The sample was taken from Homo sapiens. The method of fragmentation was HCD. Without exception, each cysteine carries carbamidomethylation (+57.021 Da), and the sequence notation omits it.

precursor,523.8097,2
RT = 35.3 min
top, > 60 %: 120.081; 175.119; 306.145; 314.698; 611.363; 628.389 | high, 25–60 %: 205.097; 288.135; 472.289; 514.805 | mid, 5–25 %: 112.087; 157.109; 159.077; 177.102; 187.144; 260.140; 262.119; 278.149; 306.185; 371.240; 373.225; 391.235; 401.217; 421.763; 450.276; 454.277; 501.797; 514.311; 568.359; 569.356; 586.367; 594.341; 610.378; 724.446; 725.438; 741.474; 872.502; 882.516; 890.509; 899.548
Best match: FGTLPSLRR
Estimated confidence: 0.99
PTMs: none
Elemental formula: C47H79N15O12
Calculated mass: 1045.6033 Da
Mass error: +1.5 ppm
Share of listed intensity explained: 82%
Bonds covered: 5 of 8
Protein match: Nyctalopin (NYX, Q9GZU5)
Location: 77-85
Species: Homo sapiens
Measured neutral mass: 1045.605 Da
Marked peaks: {"112.087": "R-NH3 immonium", "120.081": "F immonium", "157.109": "y1-H2O", "159.077": "GT internal", "175.119": "y1", "177.102": "a2", "205.097": "b2", "278.149": "a3", "288.135": "b3-H2O", "306.145": "b3", "306.185": "y5-NH3++", "314.698": "y5++", "371.240": "y6++", "401.217": "b4-H2O", "421.763": "y7++", "450.276": "y8++", "454.277": "PSLR internal", "514.311": "y4-NH3", "514.805": "p-H2O++", "610.378": "y5-H2O", "611.363": "y5-NH3", "628.389": "y5", "724.446": "y6-NH3", "741.474": "y6", "872.502": "b8", "882.516": "y8-NH3", "899.548": "y8"}